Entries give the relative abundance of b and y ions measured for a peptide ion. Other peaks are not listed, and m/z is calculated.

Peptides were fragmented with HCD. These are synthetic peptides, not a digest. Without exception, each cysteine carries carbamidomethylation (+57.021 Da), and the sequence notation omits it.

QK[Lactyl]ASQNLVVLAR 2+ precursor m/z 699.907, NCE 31
175.119	99	y(1)
246.156	24	y(2)
329.182	35	b(2)
359.240	50	y(3)
365.180	4	b(6)^2
400.219	25	b(3)
421.722	1	b(7)^2
458.309	60	y(4)
471.256	1	b(8)^2
487.251	6	b(4)
557.377	52	y(5)
577.332	1	b(10)^2
615.310	3	b(5)
670.461	20	y(6)
729.353	2	b(6)
784.504	53	y(7)
912.562	19	y(8)
1040.573	2	b(9)
1070.632	100	y(10)
1270.748	5	y(11)

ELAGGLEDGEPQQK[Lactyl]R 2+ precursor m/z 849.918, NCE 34
175.119	20	y(1)
243.134	20	b(2)
314.171	2	b(3)
371.193	1	b(4)
375.235	10	y(2)
428.214	10	b(5)
457.738	1	y(7)^2
503.294	8	y(3)
541.298	3	b(6)
631.352	3	y(4)
670.341	1	b(7)
728.405	100	y(5)
785.368	1	b(8)
857.448	6	y(6)
914.469	46	y(7)
1029.496	41	y(8)
1158.539	40	y(9)
1271.623	9	y(10)
1328.644	12	y(11)
1385.666	22	y(12)
1456.703	11	y(13)

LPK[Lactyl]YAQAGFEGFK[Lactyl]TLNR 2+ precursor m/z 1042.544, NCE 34
175.119	23	y(1)
211.144	10	b(2)
289.162	7	y(2)
402.246	9	y(3)
411.260	85	b(3)
503.294	15	y(4)
574.324	23	b(4)
645.361	12	b(5)
703.410	12	y(5)
773.419	6	b(6)
844.456	5	b(7)
907.500	42	y(7)
986.002	12	y(16)^2
1036.542	22	y(8)
1183.611	18	y(9)
1240.632	100	y(10)
1311.669	98	y(11)
1439.728	55	y(12)
1510.765	79	y(13)
1673.828	59	y(14)
1873.944	14	y(15)

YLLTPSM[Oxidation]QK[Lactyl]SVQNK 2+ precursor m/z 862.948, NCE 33
147.113	10	y(1)
261.156	18	y(2)
277.155	100	b(2)
389.214	10	y(3)
390.239	19	b(3)
488.283	9	y(4)
491.286	11	b(4)
525.766	2	y(8)^2
569.282	4	y(9)^2
575.315	20	y(5)
617.808	40	y(10)^2
668.332	12	y(11)^2
668.844	5	b(11)^2
775.431	13	y(6)
822.407	1	b(7)
903.489	9	y(7)
1050.525	6	y(8)
1137.557	12	y(9)
1234.610	71	y(10)
1335.657	17	y(11)
1336.682	9	b(11)
1448.741	7	y(12)

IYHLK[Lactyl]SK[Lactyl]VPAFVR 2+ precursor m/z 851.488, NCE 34
175.119	46	y(1)
274.187	6	y(2)
414.214	95	b(3)
527.298	14	b(4)
589.346	49	y(5)
688.414	10	y(6)
713.414	35	y(11)^2
727.414	13	b(5)
794.946	9	y(12)^2
888.530	17	y(7)
975.562	72	y(8)
1014.562	6	b(7)
1113.630	8	b(8)
1175.678	100	y(9)
1288.762	67	y(10)
1425.821	12	y(11)

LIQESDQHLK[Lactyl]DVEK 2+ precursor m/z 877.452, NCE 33
147.113	75	y(1)
227.175	58	b(2)
276.155	54	y(2)
355.234	46	b(3)
375.224	50	y(3)
490.251	49	y(4)
635.817	21	y(10)^2
686.336	10	b(6)
690.367	76	y(5)
700.339	19	y(11)^2
764.368	37	y(12)^2
803.451	83	y(6)
820.910	38	y(13)^2
940.510	66	y(7)
951.453	48	b(8)
1064.537	22	b(9)
1068.568	34	y(8)
1183.595	41	y(9)
1264.653	24	b(10)
1270.627	100	y(10)
1379.680	41	b(11)
1399.670	92	y(11)
1478.749	20	b(12)
1527.729	38	y(12)
1607.791	15	b(13)

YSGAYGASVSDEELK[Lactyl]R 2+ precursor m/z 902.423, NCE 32
175.119	100	y(1)
251.103	19	b(2)
308.124	49	b(3)
375.235	8	y(2)
379.161	84	b(4)
488.319	25	y(3)
542.225	27	b(5)
713.346	13	y(12)^2
746.404	30	y(5)
861.431	86	y(6)
948.463	97	y(7)
1047.532	11	y(8)
1134.564	76	y(9)
1205.601	37	y(10)
1262.622	82	y(11)
1425.686	81	y(12)
1496.723	27	y(13)
1553.744	5	y(14)

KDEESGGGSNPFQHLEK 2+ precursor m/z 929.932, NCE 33
147.113	22	y(1)
244.129	36	b(2)
276.155	30	y(2)
373.172	15	b(3)
389.239	51	y(3)
481.197	4	b(10)^2
502.214	26	b(4)
526.298	100	y(4)
529.723	4	b(11)^2
589.246	15	b(5)
603.257	7	b(12)^2
646.268	12	b(6)
654.357	27	y(5)
667.286	5	b(13)^2
679.328	3	y(13)^2
703.289	9	b(7)
735.816	42	b(14)^2
760.311	7	b(8)
792.358	20	b(15)^2
801.425	10	y(6)
808.371	11	y(15)^2
847.343	15	b(9)
856.879	30	b(16)^2
865.884	24	y(16)^2
898.478	100	y(7)
961.386	80	b(10)
1012.521	16	y(8)
1058.438	8	b(11)
1099.553	13	y(9)
1156.575	15	y(10)
1205.507	24	b(12)
1213.596	32	y(11)
1270.617	47	y(12)
1333.566	61	b(13)
1357.650	60	y(13)
1470.624	25	b(14)
1486.692	14	y(14)
1583.708	8	b(15)
1615.735	13	y(15)
1712.751	4	b(16)
1730.762	18	y(16)

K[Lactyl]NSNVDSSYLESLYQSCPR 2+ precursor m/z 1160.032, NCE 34
175.119	100	y(1)
272.172	77	y(2)
315.166	86	b(2)
402.198	46	b(3)
516.241	27	b(4)

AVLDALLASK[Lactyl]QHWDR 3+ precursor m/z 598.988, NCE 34
171.113	67	b(2)
175.119	84	y(1)
284.197	20	b(3)
399.224	17	b(4)
476.225	23	y(3)
550.268	52	y(8)^2
606.810	41	y(9)^2
613.284	32	y(4)
663.352	21	y(10)^2
741.343	30	y(5)
1028.491	61	y(7)
1099.528	100	y(8)
1212.612	27	y(9)

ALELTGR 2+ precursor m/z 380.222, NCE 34
175.119	75	y(1)
185.128	32	b(2)
232.140	14	y(2)
314.171	3	b(3)
333.188	30	y(3)
446.272	66	y(4)
575.315	100	y(5)
688.399	5	y(6)

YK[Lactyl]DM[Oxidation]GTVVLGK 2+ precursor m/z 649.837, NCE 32
147.113	61	y(1)
204.134	100	y(2)
317.218	63	y(3)
337.216	1	y(7)^2
342.139	1	b(5)^2
364.187	51	b(2)
392.663	1	b(6)^2
416.287	29	y(4)
442.197	1	b(7)^2
468.247	2	y(9)^2
479.214	25	b(3)
515.355	9	y(5)
568.305	19	y(10)^2
616.403	5	y(6)
626.249	5	b(4)
673.424	45	y(7)
683.271	4	b(5)
784.318	2	b(6)
820.460	30	y(8)
883.387	10	b(7)
935.487	58	y(9)
982.455	4	b(8)
1095.539	1	b(9)
1135.603	6	y(10)

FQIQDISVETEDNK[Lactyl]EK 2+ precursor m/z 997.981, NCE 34
147.113	22	y(1)
276.134	100	b(2)
389.218	16	b(3)
476.271	14	y(3)
590.314	30	y(4)
632.304	9	b(5)
705.341	17	y(5)
935.432	27	y(7)
1064.474	21	y(8)
1163.543	12	y(9)
1250.575	42	y(10)
1363.659	12	y(11)
1478.686	13	y(12)

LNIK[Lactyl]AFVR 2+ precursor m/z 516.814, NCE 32
175.119	40	y(1)
228.134	100	b(2)
274.187	11	y(2)
341.218	11	b(3)
346.708	5	y(5)^2
380.224	1	b(6)^2
403.250	14	y(6)^2
421.256	19	y(3)
460.272	4	y(7)^2
492.293	68	y(4)
541.334	3	b(4)
612.372	1	b(5)
692.409	87	y(5)
805.493	62	y(6)
858.508	1	b(7)
919.536	29	y(7)